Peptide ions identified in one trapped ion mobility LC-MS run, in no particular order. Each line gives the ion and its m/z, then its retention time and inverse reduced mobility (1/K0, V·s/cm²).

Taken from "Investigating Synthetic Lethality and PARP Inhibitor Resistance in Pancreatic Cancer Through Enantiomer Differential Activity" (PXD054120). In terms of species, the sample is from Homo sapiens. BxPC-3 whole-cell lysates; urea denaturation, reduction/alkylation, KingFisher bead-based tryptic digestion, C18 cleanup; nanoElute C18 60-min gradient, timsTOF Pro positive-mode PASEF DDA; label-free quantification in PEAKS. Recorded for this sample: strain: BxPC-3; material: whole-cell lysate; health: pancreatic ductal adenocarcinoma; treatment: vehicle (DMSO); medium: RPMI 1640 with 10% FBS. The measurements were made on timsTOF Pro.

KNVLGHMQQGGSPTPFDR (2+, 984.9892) RT 23.4 min; 1/K0 = 1.145
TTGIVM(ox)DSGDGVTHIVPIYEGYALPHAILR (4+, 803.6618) RT 45.5 min; 1/K0 = 1.087
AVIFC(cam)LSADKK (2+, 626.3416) RT 28.2 min; 1/K0 = 0.941
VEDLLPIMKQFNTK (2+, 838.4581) RT 36.4 min; 1/K0 = 1.093
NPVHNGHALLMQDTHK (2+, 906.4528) RT 15.4 min; 1/K0 = 1.147
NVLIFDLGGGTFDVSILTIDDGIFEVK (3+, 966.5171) RT 59.0 min; 1/K0 = 1.166
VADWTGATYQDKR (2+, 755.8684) RT 21.1 min; 1/K0 = 1.050
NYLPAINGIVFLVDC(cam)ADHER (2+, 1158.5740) RT 56.1 min; 1/K0 = 1.366
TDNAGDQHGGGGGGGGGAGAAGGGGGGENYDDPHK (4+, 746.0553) RT 13.3 min; 1/K0 = 1.005
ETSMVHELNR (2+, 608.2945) RT 18.0 min; 1/K0 = 0.912
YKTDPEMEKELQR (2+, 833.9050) RT 19.5 min; 1/K0 = 1.049
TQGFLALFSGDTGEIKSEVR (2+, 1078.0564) RT 45.8 min; 1/K0 = 1.283
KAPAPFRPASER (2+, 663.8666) RT 13.3 min; 1/K0 = 0.940
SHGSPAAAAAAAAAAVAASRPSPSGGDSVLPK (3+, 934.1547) RT 36.9 min; 1/K0 = 1.239
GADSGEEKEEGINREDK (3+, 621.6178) RT 12.1 min; 1/K0 = 0.875
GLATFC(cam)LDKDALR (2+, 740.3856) RT 34.6 min; 1/K0 = 1.071
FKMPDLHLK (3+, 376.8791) RT 31.0 min; 1/K0 = 0.723
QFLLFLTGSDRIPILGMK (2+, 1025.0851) RT 56.5 min; 1/K0 = 1.266
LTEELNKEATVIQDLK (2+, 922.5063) RT 35.7 min; 1/K0 = 1.174
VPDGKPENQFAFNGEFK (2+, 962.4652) RT 31.7 min; 1/K0 = 1.117
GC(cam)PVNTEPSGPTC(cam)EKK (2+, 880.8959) RT 14.7 min; 1/K0 = 1.042
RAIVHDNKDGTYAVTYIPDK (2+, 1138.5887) RT 23.6 min; 1/K0 = 1.225
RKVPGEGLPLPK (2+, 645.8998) RT 21.1 min; 1/K0 = 0.941
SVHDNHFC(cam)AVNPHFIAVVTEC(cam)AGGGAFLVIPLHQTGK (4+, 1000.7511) RT 47.7 min; 1/K0 = 1.174
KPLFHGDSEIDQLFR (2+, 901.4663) RT 36.4 min; 1/K0 = 1.103
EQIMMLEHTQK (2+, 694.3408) RT 23.7 min; 1/K0 = 1.015
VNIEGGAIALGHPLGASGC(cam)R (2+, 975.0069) RT 33.4 min; 1/K0 = 1.271
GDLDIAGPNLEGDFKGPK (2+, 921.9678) RT 32.5 min; 1/K0 = 1.142
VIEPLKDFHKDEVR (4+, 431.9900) RT 23.6 min; 1/K0 = 0.803
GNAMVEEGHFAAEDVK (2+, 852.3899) RT 25.6 min; 1/K0 = 1.141
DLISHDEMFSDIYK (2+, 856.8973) RT 40.9 min; 1/K0 = 1.091
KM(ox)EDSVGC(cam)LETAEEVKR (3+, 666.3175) RT 21.4 min; 1/K0 = 0.935
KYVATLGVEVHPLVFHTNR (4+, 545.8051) RT 32.6 min; 1/K0 = 0.850
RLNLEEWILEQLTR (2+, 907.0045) RT 57.4 min; 1/K0 = 1.124